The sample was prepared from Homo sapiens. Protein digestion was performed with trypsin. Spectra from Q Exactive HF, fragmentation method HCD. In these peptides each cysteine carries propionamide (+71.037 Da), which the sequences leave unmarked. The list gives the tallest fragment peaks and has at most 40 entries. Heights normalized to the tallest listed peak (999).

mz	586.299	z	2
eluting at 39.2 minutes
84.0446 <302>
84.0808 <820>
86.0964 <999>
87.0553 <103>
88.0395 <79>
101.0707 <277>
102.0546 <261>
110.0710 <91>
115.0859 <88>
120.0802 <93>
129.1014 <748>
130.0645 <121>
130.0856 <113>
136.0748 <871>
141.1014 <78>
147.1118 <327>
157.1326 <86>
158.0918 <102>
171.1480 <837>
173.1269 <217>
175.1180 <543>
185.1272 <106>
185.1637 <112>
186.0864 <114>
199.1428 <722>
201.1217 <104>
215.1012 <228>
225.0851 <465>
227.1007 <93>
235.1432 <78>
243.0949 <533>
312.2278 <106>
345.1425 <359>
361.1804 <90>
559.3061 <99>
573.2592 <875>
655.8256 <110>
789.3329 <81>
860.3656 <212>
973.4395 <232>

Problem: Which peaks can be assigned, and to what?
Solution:
175.12 → y1 +R
361.18 → y3 +AD
573.26 → y5 +PD
789.33 → y7 +TD
860.37 → y8 +A
199.14 → b2 +VV
312.23 → b3 +L
158.09 → y1-NH3
171.15 → a2
157.13 → internal-LA-CO
185.13 → internal-LA
86.10 → imm. L/I
88.04 → imm. D

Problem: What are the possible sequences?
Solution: VVLATDPDADR, probability 99%